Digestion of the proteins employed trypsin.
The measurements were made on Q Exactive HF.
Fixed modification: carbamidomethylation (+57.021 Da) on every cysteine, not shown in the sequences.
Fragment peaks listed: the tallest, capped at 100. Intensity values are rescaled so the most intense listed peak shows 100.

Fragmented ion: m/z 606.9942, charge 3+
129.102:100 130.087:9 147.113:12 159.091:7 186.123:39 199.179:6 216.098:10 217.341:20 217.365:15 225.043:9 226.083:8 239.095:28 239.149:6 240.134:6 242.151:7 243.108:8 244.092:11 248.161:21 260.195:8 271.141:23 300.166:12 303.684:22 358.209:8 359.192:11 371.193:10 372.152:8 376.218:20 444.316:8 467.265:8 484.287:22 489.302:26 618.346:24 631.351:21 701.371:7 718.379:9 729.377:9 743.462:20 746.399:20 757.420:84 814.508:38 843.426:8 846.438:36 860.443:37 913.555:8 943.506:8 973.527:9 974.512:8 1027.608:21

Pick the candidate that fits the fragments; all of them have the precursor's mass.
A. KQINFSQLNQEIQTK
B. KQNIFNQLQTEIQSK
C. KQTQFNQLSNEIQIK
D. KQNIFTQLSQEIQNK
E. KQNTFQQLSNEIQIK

The answer is KQINFSQLNQEIQTK, option A. Per candidate, the matched b and y ions number 12 for A, 4 for B, 3 for C, 5 for D and 2 for E.

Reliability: confident, 99%
Marked peaks: 129.102 = y1-H2O; 860.443 = y7; 846.438 = b7; 489.302 = y4; 618.346 = y5; 484.287 = b4; 631.351 = b5; 248.161 = y2; 746.399 = y6; 376.218 = y3; 147.113 = y1; 359.192 = y3-NH3; 371.193 = internal QEI; 130.087 = y1-NH3; 729.377 = y6-NH3; 718.379 = b6; 973.527 = y8; 843.426 = y7-NH3; 358.209 = y3-H2O; 467.265 = b4-NH3; 372.152 = internal NQE; 701.371 = b6-NH3; 240.134 = b2-NH3; 239.149 = b2-H2O
Probably mixed in: GKNVADAIAILK (2+, m/z 606.87): 186.123 = b2; 260.195 = y2; 300.166 = b3; 444.316 = y4; 743.462 = y7; 1027.608 = y10